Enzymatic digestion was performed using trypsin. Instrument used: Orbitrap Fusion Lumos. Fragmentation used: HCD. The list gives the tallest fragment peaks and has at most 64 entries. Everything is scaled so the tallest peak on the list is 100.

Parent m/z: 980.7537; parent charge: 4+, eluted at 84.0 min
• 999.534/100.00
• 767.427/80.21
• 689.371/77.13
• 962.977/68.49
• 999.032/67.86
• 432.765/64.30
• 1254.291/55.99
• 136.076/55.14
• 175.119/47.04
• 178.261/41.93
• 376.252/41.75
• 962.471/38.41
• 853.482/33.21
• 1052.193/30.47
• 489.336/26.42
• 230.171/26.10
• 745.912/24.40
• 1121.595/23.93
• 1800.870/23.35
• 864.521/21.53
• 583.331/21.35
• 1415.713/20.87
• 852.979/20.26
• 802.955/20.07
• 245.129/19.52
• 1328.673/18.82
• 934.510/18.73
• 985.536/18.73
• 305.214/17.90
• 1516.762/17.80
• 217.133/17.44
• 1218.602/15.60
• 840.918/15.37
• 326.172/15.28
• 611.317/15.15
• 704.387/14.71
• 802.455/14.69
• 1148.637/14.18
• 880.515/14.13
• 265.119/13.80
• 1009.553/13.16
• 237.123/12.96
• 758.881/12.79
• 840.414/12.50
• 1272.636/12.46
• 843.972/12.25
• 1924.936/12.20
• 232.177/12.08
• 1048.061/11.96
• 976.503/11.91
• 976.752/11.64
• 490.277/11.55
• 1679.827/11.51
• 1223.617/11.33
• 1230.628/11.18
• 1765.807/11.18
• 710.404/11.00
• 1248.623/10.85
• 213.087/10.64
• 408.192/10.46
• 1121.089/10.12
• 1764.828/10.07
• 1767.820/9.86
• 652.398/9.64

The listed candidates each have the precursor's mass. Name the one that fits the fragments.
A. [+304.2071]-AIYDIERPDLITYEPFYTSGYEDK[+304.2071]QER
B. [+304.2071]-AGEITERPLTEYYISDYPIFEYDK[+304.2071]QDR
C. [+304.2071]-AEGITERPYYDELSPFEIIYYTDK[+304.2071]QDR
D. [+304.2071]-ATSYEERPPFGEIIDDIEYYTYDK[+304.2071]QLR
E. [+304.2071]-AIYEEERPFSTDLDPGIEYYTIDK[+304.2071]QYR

(A)
The number of matched b and y ions is 25 for A, 3 for B, 4 for C, 2 for D and 4 for E.

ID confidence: firm, 99%
Labelled peaks:
ion	m/z
immonium Y	136.076
y1	175.119
internal PD	213.087
internal PF-CO	217.133
internal TY-CO	237.123
internal PF	245.129
internal TY	265.119
tag ion	305.214
internal PDL	326.172
b1	376.252
internal PFY	408.192
y4 2+	432.765
b2	489.336
y5 2+	490.277
b7 2+	583.331
b3	652.398
b9 2+	689.371
b10 2+	745.912
y10 2+	758.881
b4	767.427
b11 2+	802.455
b11 2+ M+1	802.955
y11 2+	840.414
y11 2+ M+1	840.918
b12-H2O 2+	843.972
b12 2+	852.979
b12 2+ M+1	853.482
y4	864.521
b5	880.515
b13 2+	934.510
y13 2+	962.471
y13 2+ M+1	962.977
precursor-NH3 4+	976.503
precursor-NH3 4+ M+1	976.752
b14 2+	999.032
b14 2+ M+1	999.534
b6	1009.553
b16 2+	1121.089
b16 2+ M+1	1121.595
b7-NH3	1148.637
y8	1328.673
y9	1415.713
y10	1516.762
y11	1679.827